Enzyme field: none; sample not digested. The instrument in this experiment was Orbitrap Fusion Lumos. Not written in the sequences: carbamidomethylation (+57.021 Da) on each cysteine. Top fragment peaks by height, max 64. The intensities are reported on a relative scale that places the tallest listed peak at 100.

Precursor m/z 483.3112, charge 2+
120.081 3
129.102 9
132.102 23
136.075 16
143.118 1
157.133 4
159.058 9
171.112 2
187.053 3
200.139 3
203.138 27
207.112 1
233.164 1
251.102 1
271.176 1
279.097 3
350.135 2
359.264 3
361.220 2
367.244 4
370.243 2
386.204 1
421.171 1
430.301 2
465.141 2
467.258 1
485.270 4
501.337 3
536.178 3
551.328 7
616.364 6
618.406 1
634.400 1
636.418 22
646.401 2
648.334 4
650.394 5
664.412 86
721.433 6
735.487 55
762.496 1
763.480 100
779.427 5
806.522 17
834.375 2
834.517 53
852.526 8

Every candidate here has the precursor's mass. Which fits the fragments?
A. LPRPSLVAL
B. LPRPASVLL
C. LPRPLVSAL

Answer: A

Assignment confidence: 99%
Peak identities:
132.10,y(1)
143.12,internal VA-CO
171.11,internal VA
203.14,y(2)
367.24,b(3)
551.33,b(5)
636.42,a(6)
646.40,b(6)-H2O
650.39,internal PRPSLV
664.41,b(6)
735.49,a(7)
763.48,b(7)
806.52,a(8)
834.52,b(8)
852.53,y(8)